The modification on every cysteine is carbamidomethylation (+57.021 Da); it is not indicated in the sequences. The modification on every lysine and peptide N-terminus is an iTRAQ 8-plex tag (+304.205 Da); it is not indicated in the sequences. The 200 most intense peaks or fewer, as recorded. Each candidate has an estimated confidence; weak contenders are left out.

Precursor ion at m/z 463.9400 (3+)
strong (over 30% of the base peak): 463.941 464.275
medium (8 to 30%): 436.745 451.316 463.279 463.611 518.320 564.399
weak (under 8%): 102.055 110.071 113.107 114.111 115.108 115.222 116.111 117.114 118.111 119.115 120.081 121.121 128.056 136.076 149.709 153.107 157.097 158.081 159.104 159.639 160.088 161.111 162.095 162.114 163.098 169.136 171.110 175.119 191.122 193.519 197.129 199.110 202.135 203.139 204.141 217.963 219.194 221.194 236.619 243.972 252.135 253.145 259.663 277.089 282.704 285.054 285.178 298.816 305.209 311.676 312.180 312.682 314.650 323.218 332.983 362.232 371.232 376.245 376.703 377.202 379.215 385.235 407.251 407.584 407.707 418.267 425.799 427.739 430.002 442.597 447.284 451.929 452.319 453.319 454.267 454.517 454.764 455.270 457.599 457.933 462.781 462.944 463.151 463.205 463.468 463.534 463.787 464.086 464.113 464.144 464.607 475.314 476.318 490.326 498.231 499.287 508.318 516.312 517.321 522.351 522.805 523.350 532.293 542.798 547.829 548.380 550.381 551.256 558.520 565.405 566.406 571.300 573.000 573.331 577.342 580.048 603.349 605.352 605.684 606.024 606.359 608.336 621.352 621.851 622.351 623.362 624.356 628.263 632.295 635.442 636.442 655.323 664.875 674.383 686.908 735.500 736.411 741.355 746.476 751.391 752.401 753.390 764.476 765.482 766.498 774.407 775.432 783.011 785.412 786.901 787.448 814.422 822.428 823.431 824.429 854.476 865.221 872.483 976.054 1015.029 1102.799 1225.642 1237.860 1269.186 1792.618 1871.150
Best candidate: AAAPTASEIVR, 99%
Mods: only the fixed ones; Monoisotopic mass: 1388.7930 Da; Bond coverage: 8 of 10; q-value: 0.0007; Species: Phaeodactylum tricornutum; Neutral mass: 1388.798 Da; Residues whose order the peaks leave open: E8-V10
Fragment matches: 463.941 (prec+++); 518.320 (b3); 436.745 (y8++); 457.933 (prec-H2O+++); 447.284 (b2); 603.349 (y5); 854.476 (y8-H2O); 775.432 (y7); 674.383 (y6); 376.245 (b1); 872.483 (y8); 499.287 (y4-NH3); 427.739 (y8-H2O++); 121.121 (tag reporter); 175.119 (y1); 117.114 (tag reporter); 115.108 (tag reporter); 490.326 (a3); 116.111 (tag reporter); 516.312 (y4); 119.115 (tag reporter); 102.055 (immonium E); 787.448 (b6); 118.111 (tag reporter); 379.215 (y7-H2O++); 114.111 (tag reporter); 113.107 (tag reporter)

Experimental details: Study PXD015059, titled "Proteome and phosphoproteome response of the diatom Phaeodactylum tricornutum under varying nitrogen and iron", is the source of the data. The sample derives from Phaeodactylum tricornutum. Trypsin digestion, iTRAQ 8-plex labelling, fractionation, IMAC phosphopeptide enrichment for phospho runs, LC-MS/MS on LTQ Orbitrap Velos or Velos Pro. Sample conditions: material: cells. Cleaved with trypsin. Instrument of acquisition: LTQ Orbitrap Velos.